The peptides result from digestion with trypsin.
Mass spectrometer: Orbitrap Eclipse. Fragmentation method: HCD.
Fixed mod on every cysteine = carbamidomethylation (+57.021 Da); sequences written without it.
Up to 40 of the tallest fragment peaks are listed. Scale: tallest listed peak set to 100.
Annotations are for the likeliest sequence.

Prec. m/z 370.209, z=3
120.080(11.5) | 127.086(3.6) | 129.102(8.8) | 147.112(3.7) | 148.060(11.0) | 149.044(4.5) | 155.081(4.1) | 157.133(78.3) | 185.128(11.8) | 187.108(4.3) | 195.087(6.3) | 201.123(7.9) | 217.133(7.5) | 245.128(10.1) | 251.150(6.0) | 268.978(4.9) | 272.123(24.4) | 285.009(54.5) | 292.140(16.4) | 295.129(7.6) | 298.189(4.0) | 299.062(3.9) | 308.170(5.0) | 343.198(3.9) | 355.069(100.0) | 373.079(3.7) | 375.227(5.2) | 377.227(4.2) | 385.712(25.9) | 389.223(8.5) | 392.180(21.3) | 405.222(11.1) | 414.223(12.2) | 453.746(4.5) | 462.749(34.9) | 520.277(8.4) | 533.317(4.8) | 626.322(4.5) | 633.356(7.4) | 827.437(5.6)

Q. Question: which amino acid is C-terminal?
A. E, glutamate.

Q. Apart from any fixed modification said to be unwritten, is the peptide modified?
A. Modifications to report: none.

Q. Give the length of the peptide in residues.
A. 10 amino acid residues.

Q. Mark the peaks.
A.
- immonium F, 120.080
- int. PG-CO, 127.086
- y1, 148.060
- int. PG, 155.081
- a2, 157.133
- b2, 185.128
- int. GH, 195.087
- int. PF-CO, 217.133
- int. PF, 245.128
- int. HL, 251.150
- int. PGH, 292.140
- y2, 295.129
- int. GHL, 308.170
- y6²⁺, 385.712
- y3, 392.180
- y7-H2O²⁺, 405.222
- y7²⁺, 414.223
- y8-H2O²⁺, 453.746
- y8²⁺, 462.749
- y4, 520.277
- int. PGHLK, 533.317
- y5, 633.356
- y7, 827.437

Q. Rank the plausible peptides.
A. ALPGHLKPFE (very high)

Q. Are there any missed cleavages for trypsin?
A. No.

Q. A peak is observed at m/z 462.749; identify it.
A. The peak at m/z 462.749 is the ion y8²⁺, which here means the last 8 residues (PGHLKPFE), charge 2+.